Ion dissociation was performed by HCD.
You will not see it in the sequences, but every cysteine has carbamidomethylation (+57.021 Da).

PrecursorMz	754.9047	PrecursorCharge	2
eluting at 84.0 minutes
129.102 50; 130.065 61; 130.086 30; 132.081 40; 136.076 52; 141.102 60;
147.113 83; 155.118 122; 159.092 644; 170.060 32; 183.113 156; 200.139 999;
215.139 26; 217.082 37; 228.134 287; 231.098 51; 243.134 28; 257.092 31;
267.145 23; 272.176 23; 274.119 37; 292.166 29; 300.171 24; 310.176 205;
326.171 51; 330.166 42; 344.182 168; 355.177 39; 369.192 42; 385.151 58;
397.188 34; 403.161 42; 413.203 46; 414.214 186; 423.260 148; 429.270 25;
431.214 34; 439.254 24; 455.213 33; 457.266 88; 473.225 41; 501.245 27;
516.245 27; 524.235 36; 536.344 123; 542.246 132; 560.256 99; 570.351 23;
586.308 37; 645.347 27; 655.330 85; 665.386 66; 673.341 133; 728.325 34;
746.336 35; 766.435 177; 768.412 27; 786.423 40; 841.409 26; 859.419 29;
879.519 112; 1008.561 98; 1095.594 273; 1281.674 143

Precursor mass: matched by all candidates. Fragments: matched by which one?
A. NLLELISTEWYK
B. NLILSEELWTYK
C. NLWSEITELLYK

C

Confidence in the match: 99%
Annotation:
a2+: 200.139
imm(W): 159.092
b2+: 228.134
y9+: 1095.594
y2+: 310.176
b3+: 414.214
y6+: 766.435
int EIT: 344.182
y3+: 423.260
y10+: 1281.674
y4+: 536.344
y7+: 879.519
y8+: 1008.561
int ITEL: 457.266
y1+: 147.113
y5+: 665.386
int WSE-H2O: 385.151
imm(Y): 136.076
int EIT-H2O: 326.171
int TE: 231.098
y1-H2O+: 129.102
int SEI: 330.166
int WSE: 403.161
int EITE: 473.225
int SE: 217.082
int WS: 274.119
b3-NH3+: 397.188
int SEIT: 431.214
y1-NH3+: 130.086
y2-H2O+: 292.166
int EI: 243.134
b4+: 501.245
int LWSE: 516.245
int IT: 215.139
int LW: 300.171
int LW-CO: 272.176